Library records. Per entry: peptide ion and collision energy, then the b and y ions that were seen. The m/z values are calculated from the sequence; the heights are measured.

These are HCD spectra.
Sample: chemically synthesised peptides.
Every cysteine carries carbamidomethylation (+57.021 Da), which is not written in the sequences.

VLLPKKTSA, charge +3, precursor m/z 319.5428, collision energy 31
177.087 10 y2
213.160 7 b2
278.135 3 y3
316.192 100 y6^2+
372.734 6 y7^2+
406.230 55 y4
534.325 42 y5
631.377 77 y6

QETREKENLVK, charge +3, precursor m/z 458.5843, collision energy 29
147.113 100 y1
246.181 20 y2
258.108 5 b2
473.308 12 y4
508.298 5 y8^2+
558.822 48 y9^2+
564.786 12 b9^2+
602.351 22 y5
614.320 13 b10^2+
623.344 28 y10^2+
644.300 18 b5

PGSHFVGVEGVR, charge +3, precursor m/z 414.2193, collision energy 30
155.081 5 b2
175.119 17 y1
190.090 7 b4^2+
242.114 1 b3
263.624 29 b5^2+
274.187 2 y2
313.158 6 b6^2+
331.209 31 y3
341.669 11 b7^2+
379.172 57 b4
391.203 2 b8^2+
460.251 43 y4
500.272 5 y9^2+
526.241 27 b5
543.788 2 y10^2+
559.320 11 y5
572.299 7 y11^2+
616.341 100 y6
625.309 2 b6
682.331 15 b7
715.410 26 y7
862.478 9 y8

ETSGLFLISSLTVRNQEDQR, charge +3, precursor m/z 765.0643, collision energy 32
175.119 4 y1
231.098 6 b2
303.178 51 y2
375.151 4 b4
418.204 2 y3
473.228 1 y7^2+
488.235 4 b5
522.763 1 y8^2+
573.286 3 y9^2+
629.829 2 y10^2+
635.304 2 b6
673.345 10 y11^2+
716.861 53 y12^2+
748.388 2 b7
773.403 69 y13^2+
789.349 1 y6
829.945 74 y14^2+
861.472 1 b8
903.479 100 y15^2+
960.021 10 y16^2+
988.532 18 y17^2+
1032.048 33 y18^2+
1082.572 1 y19^2+

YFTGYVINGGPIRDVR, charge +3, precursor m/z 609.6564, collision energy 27
175.119 3 y1
274.187 26 y2
311.139 14 b2
412.187 3 b3
435.251 1 y8^2+
469.208 1 b4
492.273 3 y9^2+
548.815 10 y10^2+
598.349 14 y11^2+
632.271 1 b5
679.881 11 y12^2+
708.391 34 y13^2+
758.915 100 y14^2+
832.449 13 y15^2+

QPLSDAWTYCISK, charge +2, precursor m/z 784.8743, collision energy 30
147.113 18 y1
226.119 4 b2
234.145 73 y2
339.203 13 b3
347.229 26 y3
507.260 47 y4
670.323 48 y5
672.319 4 y11^2+
720.845 8 y12^2+
771.371 100 y6
957.450 79 y7
1028.487 64 y8
1143.514 37 y9
1230.546 42 y10
1343.630 22 y11
1422.636 2 b12

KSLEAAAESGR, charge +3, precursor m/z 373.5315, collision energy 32
175.119 45 y1
216.134 10 b2
232.140 19 y2
319.172 100 y3
329.218 4 b3
448.215 75 y4
458.261 13 b4
519.252 62 y5
529.298 38 b5
590.289 10 y6
600.335 22 b6
671.372 5 b7